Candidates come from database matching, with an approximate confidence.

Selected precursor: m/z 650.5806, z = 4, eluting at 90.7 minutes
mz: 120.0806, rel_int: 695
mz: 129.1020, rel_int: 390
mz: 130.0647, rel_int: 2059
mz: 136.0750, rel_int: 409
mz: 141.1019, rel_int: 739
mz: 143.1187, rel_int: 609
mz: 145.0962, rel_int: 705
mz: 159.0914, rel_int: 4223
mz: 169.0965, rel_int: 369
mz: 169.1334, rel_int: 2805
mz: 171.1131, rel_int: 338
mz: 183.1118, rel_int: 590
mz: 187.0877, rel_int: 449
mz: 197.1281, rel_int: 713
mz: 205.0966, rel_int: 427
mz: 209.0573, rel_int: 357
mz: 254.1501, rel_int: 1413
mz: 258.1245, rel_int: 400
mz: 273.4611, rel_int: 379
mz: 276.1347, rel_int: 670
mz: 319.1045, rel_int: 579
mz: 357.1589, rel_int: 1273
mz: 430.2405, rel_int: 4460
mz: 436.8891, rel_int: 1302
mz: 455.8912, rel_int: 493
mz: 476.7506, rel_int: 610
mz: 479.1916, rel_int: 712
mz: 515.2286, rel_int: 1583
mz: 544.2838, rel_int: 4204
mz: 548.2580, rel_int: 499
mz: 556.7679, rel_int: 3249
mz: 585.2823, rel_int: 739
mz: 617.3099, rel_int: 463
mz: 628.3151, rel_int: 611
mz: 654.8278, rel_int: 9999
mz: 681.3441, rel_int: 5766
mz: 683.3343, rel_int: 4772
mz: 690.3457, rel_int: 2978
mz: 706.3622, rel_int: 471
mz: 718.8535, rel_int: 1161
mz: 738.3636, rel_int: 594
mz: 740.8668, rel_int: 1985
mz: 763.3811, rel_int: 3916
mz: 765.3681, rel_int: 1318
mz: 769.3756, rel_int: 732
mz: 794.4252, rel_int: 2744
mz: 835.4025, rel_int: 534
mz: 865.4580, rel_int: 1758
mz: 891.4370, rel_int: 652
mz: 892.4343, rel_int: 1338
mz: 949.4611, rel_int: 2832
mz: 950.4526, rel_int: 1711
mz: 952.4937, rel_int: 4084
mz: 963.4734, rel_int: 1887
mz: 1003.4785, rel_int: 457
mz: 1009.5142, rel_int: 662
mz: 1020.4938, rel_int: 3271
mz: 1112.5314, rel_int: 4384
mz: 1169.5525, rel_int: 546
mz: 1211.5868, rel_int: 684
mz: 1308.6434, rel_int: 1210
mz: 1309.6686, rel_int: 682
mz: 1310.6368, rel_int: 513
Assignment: (cam)-KVWYEWAVTAPVC(cam)SAIHNPTGR - low; alternatively K(cam)VWYEWAVTAPVC(cam)SAIHNPTGR - very low; alternatively KVWYE(cam)WAVTAPVC(cam)SAIHNPTGR - very low
The site of the modification is ambiguous.
Observed mass: 2598.293 Da
Annotation, taking the likeliest candidate: 136.0750 = imm Y, 141.1019 = internal-AP-CO, 143.1187 = internal-AV-CO, 159.0914 = imm W, 169.0965 = internal-AP, 169.1334 = internal-PV-CO, 171.1131 = internal-AV, 197.1281 = internal-PV, 258.1245 = internal-WA, 319.1045 = internal-C(cam)SA, 357.1589 = internal-PVC(cam), 430.2405 = y4+, 436.8891 = y12+++, 476.7506 = y9++, 479.1916 = internal-WYE, 515.2286 = internal-PVC(cam)SA, 544.2838 = y5+, 548.2580 = y10-NH3++, 556.7679 = y10++, 617.3099 = b4-NH3+, 628.3151 = internal-PVC(cam)SAI, 654.8278 = y12++, 681.3441 = y6+, 690.3457 = y13++, 740.8668 = y14++, 763.3811 = b5+, 794.4252 = y7+, 865.4580 = y8+, 949.4611 = b6+, 952.4937 = y9+, 1003.4785 = b7-NH3+, 1020.4938 = b7+, 1112.5314 = y10+, 1211.5868 = y11+, 1308.6434 = y12+

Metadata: Species: Homo sapiens. Sample conditions: strain: HepG2; material: cell lysate; extract: anti-Flag pull-down; time: 24 h after adenovirus. The proteins had been digested by trypsin. Peptides were fragmented with HCD and the spectra were recorded on Orbitrap Fusion.